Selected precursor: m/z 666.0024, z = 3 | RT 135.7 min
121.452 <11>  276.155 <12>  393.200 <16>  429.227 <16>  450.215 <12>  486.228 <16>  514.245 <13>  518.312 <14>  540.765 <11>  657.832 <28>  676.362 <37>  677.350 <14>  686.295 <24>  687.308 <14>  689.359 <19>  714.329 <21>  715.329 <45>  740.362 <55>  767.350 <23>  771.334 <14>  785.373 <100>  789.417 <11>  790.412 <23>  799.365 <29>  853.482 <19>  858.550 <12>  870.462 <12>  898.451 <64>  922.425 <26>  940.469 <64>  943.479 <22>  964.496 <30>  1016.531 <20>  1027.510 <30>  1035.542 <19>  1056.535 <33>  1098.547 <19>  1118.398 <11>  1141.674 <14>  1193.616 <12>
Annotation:
276.155  y_2
514.245  b_5
676.362  y_6-CH4SO
714.329  b_7
740.362  y_6
767.350  b_8-H2O
785.373  b_8
898.451  b_9
940.469  y_8
1027.510  y_9
1098.547  y_10
1193.616  y_11-H2O
Proposed peptide: VPSTEAEALASSLM[Oxidation]GLFEK (high, 90%)
Mods: oxidation on M14 | Elemental formula: C87H142N20O31S | Matched intensity: 46% | Cleavages seen: 8 of 18 | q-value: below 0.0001 | From protein: Rab GDP dissociation inhibitor beta (GDI2, P50395) | Protein positions: 119-137 | Organism: Homo sapiens

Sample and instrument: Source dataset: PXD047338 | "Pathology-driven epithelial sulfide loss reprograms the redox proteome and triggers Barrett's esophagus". The sample derives from Homo sapiens. Proteins were subjected to digestion with trypsin. The instrument in this experiment was timsTOF Pro 2.